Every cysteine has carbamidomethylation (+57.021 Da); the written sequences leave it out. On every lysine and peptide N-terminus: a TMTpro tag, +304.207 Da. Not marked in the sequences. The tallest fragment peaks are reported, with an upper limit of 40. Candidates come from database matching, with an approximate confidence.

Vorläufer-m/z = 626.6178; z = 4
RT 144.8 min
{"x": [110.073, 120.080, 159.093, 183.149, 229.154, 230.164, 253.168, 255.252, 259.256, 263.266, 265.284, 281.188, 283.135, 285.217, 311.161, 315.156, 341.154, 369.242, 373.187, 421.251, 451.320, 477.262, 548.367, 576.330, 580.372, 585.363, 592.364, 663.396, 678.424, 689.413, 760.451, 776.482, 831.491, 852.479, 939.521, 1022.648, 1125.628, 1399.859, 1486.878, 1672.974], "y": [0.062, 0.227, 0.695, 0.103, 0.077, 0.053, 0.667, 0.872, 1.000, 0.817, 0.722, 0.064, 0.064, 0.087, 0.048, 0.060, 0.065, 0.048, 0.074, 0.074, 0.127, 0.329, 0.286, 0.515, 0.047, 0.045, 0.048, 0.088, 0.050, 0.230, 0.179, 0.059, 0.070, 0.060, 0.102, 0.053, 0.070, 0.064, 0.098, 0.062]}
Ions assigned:
mz,ion
451.320,y1
548.367,y2
663.396,y3
1399.859,y10
1486.878,y11
1672.974,y12
477.262,b2
576.330,b3
689.413,b4
760.451,b5
831.491,b6
159.093,Imm-W
Putative peptide: GDVLAAWSGIRPLVTDPK [firm, 99%]
Modified residues: only the fixed ones | Share of listed intensity explained: 32% | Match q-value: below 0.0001 | Taxon: Cricetulus griseus | Stretches of unproven order: G1-D2, G9-T15

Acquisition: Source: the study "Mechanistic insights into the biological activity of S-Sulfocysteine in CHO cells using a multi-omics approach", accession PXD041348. The sample was taken from Cricetulus griseus. Recorded for this sample: run type: fraction series; strain: CHO-K1 GS; material: cells; extract: tryptic peptides, high pH reversed-phase fraction; fraction: fraction 4. Proteolysis was carried out with trypsin. The data come from timsTOF Pro.